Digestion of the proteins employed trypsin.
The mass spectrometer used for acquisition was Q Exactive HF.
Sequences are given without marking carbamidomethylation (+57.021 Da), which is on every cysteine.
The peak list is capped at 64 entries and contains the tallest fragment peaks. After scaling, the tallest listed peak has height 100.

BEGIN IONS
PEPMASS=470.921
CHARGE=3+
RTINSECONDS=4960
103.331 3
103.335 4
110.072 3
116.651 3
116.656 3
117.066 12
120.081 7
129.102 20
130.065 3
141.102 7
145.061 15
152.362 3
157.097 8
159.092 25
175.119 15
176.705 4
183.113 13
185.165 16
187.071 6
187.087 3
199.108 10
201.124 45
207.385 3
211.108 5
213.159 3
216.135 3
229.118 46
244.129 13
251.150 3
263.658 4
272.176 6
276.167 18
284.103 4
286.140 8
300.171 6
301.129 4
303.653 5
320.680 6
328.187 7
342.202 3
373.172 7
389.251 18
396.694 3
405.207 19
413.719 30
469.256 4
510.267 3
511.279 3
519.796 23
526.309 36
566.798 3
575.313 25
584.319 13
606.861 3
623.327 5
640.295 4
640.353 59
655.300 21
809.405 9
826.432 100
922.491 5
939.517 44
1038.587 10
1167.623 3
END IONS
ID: SGVEVIWNHITR (firm, 99%)
Chemical formula: C63H99N19O18 | Explained intensity: 85% | Bonds covered: 10 of 11 | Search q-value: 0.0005 | Stretches of unproven order: S1-G2
Peak assignments:
  175.119 y1
  276.167 y2
  389.251 y3
  526.309 y4
  263.658 y4++
  640.353 y5
  320.680 y5++
  826.432 y6
  413.719 y6++
  939.517 y7
  1038.587 y8
  519.796 y8++
  1167.623 y9
  584.319 y9++
  145.061 b2
  244.129 b3
  373.172 b4
  623.327 y5-NH3
  809.405 y6-NH3
  405.207 y6-NH3++
  922.491 y7-NH3
  511.279 y8-NH3++
  575.313 y9-H2O++
  117.066 a2
  216.135 a3
  129.102 int GV-CO
  157.097 int GV
  185.165 int VI-CO
  201.124 int VE-CO
  211.108 int VE-H2O
  213.159 int VI
  229.118 int VE
  251.150 int HI
  272.176 int IW-CO
  286.140 int GVE
  300.171 int IW
  301.129 int WN
  328.187 int VEV
  342.202 int EVI
  110.072 Imm-H
  159.092 Imm-W